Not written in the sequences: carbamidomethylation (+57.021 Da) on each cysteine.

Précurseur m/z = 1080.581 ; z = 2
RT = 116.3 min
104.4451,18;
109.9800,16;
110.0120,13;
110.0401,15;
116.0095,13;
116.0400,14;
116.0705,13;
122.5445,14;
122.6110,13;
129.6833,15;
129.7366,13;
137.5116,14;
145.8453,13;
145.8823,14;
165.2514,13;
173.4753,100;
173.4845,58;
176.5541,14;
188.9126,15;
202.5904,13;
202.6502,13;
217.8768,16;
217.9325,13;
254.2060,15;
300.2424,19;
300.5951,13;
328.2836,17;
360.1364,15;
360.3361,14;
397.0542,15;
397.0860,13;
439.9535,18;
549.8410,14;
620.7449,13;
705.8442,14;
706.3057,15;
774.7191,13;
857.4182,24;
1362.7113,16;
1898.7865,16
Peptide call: ALWGVATVINSSLDTGTVLDK, probability 60%
Fragment assignments: 1362.71 [y13]

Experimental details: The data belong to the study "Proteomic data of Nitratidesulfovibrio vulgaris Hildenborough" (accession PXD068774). Derived from Nitratidesulfovibrio vulgaris str. Hildenborough. The study examines how the sulfonamide antibiotic sulfamethoxazole (SMX) affects the physiology and proteome of the sulfate-reducing bacterium Nitratidesulfovibrio vulgaris Hildenborough, which transforms SMX anaerobically. Triplicate cultures grown on hydrogen plus acetate with sulfate, with or without 100 µM SMX, and SMX cultures grown with lactate and sulfate were harvested in stationary phase for label-free shotgun proteomics. Sample details: strain: Hildenborough DSM 644; material: whole cell pellet; treatment: no sulfamethoxazole; dose: 0 µM; medium: hydrogen, acetate, sulfate; time: day 31, late stationary phase; extract: tryptic digest of crude extract. The sample was digested using trypsin. These are HCD spectra acquired on Orbitrap Fusion.